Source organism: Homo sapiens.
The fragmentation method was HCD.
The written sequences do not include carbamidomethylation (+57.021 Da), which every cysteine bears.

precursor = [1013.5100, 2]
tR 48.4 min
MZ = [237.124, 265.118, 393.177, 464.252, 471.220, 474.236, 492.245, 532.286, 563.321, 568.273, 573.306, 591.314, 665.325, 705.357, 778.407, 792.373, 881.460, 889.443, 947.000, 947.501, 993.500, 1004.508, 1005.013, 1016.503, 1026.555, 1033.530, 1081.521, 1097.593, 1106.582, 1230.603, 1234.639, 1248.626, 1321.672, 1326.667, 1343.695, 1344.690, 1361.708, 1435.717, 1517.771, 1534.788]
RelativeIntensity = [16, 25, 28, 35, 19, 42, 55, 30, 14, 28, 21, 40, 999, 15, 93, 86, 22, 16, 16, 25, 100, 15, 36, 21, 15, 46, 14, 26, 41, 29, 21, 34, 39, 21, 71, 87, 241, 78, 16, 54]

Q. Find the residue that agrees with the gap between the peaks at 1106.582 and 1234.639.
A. Observed difference: 128.057. Matching residue: glutamine (Q). Residue mass: 128.059.

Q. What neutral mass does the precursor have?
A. The m/z less the proton mass (1.00728), all multiplied by 2, is 2025.005 Da.

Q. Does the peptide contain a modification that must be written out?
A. Negative.

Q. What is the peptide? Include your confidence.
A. TYAGVVNSQLSQLPPHSID
Probability correct: 0.90

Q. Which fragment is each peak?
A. a(2)+ (237.124), b(2)+ (265.118), b(4)+ (393.177), a(5)+ (464.252), y(4)+ (471.220), b(5)-H2O+ (474.236), b(5)+ (492.245), internal PPHSI (532.286), a(6)+ (563.321), y(5)+ (568.273), b(6)-H2O+ (573.306), b(6)+ (591.314), y(6)+ (665.325), b(7)+ (705.357), y(7)+ (778.407), y(17)++ (881.460), y(8)-NH3+ (889.443), b(18)++ (947.000), b(18)++ 13C (947.501), y(9)+ (993.500), p-H2O++ (1004.508), b(10)-NH3+ (1016.503), b(10)+ (1033.530), y(10)+ (1106.582), b(12)-H2O+ (1230.603), y(11)+ (1234.639), b(12)+ (1248.626), y(12)+ (1321.672), b(13)-H2O+ (1343.695), b(13)-NH3+ (1344.690), b(13)+ (1361.708), y(13)+ (1435.717), y(14)-NH3+ (1517.771), y(14)+ (1534.788)

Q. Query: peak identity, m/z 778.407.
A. Identity of m/z 778.407: y(7)+ - the last 7 residues (LPPHSID), charge 1+.